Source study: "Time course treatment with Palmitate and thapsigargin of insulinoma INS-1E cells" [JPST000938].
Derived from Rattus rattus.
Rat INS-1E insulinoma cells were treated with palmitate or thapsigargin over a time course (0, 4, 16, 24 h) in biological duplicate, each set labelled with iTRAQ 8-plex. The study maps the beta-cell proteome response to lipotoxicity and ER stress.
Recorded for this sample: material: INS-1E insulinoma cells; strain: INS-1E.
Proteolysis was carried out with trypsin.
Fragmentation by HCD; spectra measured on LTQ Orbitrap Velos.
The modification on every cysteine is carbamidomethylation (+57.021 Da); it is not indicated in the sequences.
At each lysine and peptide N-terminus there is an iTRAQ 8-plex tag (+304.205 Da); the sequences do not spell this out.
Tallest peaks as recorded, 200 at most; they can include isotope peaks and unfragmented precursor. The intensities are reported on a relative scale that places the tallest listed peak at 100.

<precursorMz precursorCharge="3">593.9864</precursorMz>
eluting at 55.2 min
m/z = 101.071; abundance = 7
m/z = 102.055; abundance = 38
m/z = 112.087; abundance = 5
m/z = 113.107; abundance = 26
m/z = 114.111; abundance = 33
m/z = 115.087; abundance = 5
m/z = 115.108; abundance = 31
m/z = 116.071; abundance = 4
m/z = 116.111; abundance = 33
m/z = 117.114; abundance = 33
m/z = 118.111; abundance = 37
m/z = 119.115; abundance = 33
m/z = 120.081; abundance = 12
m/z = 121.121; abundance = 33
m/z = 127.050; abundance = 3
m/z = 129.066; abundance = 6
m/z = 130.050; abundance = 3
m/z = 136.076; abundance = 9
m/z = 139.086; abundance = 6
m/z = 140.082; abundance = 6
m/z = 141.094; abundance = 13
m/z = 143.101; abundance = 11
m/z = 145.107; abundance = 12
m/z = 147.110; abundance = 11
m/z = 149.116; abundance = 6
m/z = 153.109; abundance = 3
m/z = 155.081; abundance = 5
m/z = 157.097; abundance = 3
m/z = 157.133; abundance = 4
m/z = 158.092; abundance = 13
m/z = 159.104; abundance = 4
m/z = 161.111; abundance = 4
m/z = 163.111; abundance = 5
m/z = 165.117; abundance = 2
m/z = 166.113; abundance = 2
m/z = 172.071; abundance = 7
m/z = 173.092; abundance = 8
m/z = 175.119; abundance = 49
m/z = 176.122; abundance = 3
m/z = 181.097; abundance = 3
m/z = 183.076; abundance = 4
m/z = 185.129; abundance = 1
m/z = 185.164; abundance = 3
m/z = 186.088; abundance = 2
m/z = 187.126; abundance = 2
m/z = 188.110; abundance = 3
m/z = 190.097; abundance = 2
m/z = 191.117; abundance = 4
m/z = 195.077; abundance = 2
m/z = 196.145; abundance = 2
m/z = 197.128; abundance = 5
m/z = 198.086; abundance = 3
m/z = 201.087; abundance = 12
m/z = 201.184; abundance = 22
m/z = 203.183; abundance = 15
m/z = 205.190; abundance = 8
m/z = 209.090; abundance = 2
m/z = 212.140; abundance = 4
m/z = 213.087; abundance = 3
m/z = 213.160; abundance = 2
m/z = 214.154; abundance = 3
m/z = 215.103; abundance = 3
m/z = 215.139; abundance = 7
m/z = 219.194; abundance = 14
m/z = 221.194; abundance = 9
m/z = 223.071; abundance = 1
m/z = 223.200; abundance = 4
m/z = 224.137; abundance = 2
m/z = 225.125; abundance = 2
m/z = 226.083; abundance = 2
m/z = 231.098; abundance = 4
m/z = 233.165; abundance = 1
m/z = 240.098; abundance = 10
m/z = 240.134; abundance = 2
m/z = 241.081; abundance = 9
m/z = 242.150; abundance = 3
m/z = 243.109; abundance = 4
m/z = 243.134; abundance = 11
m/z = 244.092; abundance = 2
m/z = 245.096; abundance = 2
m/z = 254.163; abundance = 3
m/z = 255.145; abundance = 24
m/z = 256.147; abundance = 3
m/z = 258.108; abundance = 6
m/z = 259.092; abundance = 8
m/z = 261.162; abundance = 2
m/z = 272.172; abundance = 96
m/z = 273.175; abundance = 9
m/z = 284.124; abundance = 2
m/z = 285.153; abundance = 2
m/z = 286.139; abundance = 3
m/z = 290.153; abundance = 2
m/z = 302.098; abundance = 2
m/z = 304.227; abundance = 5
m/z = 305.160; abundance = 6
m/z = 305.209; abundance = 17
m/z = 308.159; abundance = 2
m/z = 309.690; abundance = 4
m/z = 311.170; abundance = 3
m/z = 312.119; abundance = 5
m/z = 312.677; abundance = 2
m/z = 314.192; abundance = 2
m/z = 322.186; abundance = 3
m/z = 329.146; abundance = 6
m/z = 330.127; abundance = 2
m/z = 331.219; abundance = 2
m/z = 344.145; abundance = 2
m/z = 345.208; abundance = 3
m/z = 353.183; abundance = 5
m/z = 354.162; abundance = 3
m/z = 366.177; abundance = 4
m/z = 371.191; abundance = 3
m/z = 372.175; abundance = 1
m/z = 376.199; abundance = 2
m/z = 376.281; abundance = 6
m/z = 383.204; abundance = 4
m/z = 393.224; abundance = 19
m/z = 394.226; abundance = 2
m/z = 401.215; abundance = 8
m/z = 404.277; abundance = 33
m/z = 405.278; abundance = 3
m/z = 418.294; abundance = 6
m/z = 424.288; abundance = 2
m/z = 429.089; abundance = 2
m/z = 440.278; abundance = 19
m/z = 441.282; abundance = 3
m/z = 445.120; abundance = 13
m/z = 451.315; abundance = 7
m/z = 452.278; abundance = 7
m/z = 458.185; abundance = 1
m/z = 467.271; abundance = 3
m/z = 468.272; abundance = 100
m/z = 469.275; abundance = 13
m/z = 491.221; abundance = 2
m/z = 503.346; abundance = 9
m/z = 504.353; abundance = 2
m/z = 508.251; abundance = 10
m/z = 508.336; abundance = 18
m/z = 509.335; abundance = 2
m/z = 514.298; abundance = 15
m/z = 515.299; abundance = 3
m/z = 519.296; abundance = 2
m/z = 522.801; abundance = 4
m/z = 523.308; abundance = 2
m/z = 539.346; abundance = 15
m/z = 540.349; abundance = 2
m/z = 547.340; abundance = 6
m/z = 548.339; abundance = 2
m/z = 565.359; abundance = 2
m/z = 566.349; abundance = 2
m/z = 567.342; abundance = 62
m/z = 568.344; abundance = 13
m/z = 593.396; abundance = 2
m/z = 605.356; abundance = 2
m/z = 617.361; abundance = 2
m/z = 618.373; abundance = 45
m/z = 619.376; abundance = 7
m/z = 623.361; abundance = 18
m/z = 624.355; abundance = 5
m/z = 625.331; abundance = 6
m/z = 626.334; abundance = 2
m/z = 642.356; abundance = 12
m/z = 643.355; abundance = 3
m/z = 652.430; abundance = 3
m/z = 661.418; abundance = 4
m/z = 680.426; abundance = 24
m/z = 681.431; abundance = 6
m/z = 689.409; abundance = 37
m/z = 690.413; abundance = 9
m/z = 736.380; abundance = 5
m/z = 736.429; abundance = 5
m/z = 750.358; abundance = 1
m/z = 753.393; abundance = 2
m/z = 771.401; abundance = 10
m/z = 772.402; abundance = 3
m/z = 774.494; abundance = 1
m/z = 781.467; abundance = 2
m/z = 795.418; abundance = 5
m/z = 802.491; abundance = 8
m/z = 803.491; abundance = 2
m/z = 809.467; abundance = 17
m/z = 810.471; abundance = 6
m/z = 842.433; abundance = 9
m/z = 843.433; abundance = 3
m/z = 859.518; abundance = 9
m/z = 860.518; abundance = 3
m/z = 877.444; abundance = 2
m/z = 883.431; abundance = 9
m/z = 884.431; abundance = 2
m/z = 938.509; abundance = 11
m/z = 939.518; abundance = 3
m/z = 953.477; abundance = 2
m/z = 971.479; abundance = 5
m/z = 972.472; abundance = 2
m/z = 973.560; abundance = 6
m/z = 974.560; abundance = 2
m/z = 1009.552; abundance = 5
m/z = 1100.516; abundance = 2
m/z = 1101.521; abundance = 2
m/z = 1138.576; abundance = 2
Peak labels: 175.119 [y1], 272.172 [y2], 401.215 [y3], 514.298 [y4], 642.356 [y5], 771.401 [y6], 842.433 [y7], 971.479 [y8], 1100.516 [y9], 468.272 [b1], 567.342 [b2], 680.426 [b3], 809.467 [b4], 938.509 [b5], 1009.552 [b6], 1138.576 [b7], 158.092 [y1-NH3], 254.163 [y2-H2O], 255.145 [y2-NH3], 383.204 [y3-H2O], 624.355 [y5-H2O], 625.331 [y5-NH3], 312.677 [y5-H2O^2], 753.393 [y6-H2O], 953.477 [y8-H2O], 440.278 [a1], 539.346 [a2], 652.430 [a3], 781.467 [a4], 173.092 [int. EA-CO], 183.076 [int. EA-H2O], 185.164 [int. VL-CO], 201.087 [int. EA], 213.160 [int. VL], 214.154 [int. QL-CO], 215.139 [int. LE-CO], 225.125 [int. LE-H2O], 231.098 [int. EE-CO], 240.098 [int. EQ-H2O], 241.081 [int. EE-H2O], 242.150 [int. QL], 243.134 [int. LE], 258.108 [int. EQ], 259.092 [int. EE], 312.119 [int. EEA-H2O], 329.146 [int. AEQ], 330.127 [int. EEA], 353.183 [int. EQL-H2O], 354.162 [int. LEE-H2O], 371.191 [int. EQL], 372.175 [int. LEE], 458.185 [int. EAEQ], 101.071 [imm(Q)], 102.055 [imm(E)], 112.087 [imm(R-NH3)], 136.076 [imm(Y)], 305.209 [cleaved tag], 113.107 [reporter], 114.111 [reporter], 115.108 [reporter], 116.111 [reporter], 117.114 [reporter], 118.111 [reporter], 119.115 [reporter], 121.121 [reporter], 176.122 [y1 13C], 256.147 [y2-NH3 13C], 273.175 [y2 13C], 441.282 [a1 13C], 469.275 [b1 13C], 515.299 [y4 13C], 540.349 [a2 13C], 568.344 [b2 13C], 626.334 [y5-NH3 13C], 643.355 [y5 13C], 681.431 [b3 13C], 772.402 [y6 13C], 810.471 [b4 13C], 843.433 [y7 13C], 939.518 [b5 13C], 972.472 [y8 13C], 1101.521 [y9 13C]
Candidate sequences:
1. YVLEEAEQLEPR (confidence 0.99)
Calculated monoisotopic mass: 1778.9357 Da
Precursor error: +0.9 ppm
Matched intensity: 61%
Protein: Pre-mRNA-splicing factor 38B (Prpf38a, D3ZGL5)
Measured neutral mass: 1778.937 Da
Order not fixed by the main ion series: none